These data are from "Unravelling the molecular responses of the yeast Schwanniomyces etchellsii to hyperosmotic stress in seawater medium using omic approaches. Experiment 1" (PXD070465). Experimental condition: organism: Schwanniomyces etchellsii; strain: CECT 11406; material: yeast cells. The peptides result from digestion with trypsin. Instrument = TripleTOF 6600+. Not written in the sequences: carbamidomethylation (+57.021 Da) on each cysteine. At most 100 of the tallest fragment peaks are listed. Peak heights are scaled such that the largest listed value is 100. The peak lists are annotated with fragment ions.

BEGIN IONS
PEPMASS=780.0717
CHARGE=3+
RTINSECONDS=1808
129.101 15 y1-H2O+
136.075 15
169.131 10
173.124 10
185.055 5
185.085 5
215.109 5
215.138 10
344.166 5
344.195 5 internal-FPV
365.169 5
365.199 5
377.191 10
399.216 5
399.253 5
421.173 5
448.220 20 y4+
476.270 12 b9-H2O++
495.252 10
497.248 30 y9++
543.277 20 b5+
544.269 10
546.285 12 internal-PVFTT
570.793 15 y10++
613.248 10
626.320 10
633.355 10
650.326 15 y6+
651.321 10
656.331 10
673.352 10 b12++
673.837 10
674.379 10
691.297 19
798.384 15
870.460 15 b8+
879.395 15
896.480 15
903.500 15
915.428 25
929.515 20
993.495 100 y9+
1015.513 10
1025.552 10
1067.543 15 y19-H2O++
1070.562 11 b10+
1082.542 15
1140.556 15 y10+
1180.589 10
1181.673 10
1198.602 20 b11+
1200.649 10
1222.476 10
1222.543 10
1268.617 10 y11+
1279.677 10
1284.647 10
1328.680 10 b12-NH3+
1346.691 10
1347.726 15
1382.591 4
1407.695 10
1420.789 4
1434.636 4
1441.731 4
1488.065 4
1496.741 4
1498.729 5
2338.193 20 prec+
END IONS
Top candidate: GEVEKLVDVTQFPVFTTPM[Oxidation]GK (90%)
PTMs: oxidation on M19
Mass error: +0.3 ppm
Matched intensity: 43%
Cleavages seen: 7 of 20
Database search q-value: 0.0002
Observed mass: 2337.193 Da